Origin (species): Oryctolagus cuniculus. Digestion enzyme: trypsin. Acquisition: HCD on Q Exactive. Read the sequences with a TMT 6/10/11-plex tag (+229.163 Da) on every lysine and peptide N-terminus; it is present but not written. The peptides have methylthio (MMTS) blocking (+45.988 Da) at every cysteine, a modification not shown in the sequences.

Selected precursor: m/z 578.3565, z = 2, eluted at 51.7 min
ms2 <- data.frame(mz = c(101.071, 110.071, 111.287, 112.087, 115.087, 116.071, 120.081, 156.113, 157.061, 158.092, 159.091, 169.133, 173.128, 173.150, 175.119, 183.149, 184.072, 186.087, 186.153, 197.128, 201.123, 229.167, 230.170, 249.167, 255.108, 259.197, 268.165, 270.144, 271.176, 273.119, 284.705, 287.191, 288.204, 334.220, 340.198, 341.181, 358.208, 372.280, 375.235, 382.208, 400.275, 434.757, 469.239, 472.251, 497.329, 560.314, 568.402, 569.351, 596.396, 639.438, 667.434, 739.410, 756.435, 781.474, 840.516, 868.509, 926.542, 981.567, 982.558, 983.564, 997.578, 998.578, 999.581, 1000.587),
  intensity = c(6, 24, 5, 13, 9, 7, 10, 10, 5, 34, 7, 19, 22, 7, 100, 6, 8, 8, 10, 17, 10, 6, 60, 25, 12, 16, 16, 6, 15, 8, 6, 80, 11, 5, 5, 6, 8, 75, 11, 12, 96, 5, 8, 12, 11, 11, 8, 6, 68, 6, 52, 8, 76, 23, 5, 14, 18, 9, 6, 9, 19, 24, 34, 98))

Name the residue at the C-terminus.
R (arginine).

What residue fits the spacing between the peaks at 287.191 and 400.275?
The gap equals 113.084 and corresponds to leucine or isoleucine (L/I), which has a residue mass of 113.084.

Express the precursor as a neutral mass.
1154.698 Da, calculated as (m/z − 1.00728) × 2.

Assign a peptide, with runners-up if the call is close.
GLPVANSLR
Match confidence: 99%
Next best: -

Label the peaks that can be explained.
imm. R-NH3 at 112.087, y1-NH3+ at 158.092, internal-PV-CO at 169.133, internal-SL-CO at 173.128, y1+ at 175.119, internal-AN at 186.087, internal-PV at 197.128, internal-SL at 201.123, tag ion at 230.170, internal-ANS-H2O at 255.108, a1+ at 259.197, internal-PVA at 268.165, y2-NH3+ at 271.176, internal-ANS at 273.119, b1+ at 287.191, y2+ at 288.204, y3-NH3+ at 358.208, a2+ at 372.280, y3+ at 375.235, internal-PVAN at 382.208, b2+ at 400.275, internal-PVANS at 469.239, y4-NH3+ at 472.251, b3+ at 497.329, y5+ at 560.314, a4+ at 568.402, p-H2O++ at 569.351, b4+ at 596.396, a5+ at 639.438, b5+ at 667.434, y7-NH3+ at 739.410, y7+ at 756.435, b6+ at 781.474, a7+ at 840.516, b7+ at 868.509

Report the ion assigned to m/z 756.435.
At m/z 756.435: y7+, corresponding to the last 7 residues (PVANSLR), charge 1+.

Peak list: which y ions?
y1, y2, y3, y5 and y7.

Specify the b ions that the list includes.
b1, b2, b3, b4, b5, b6 and b7.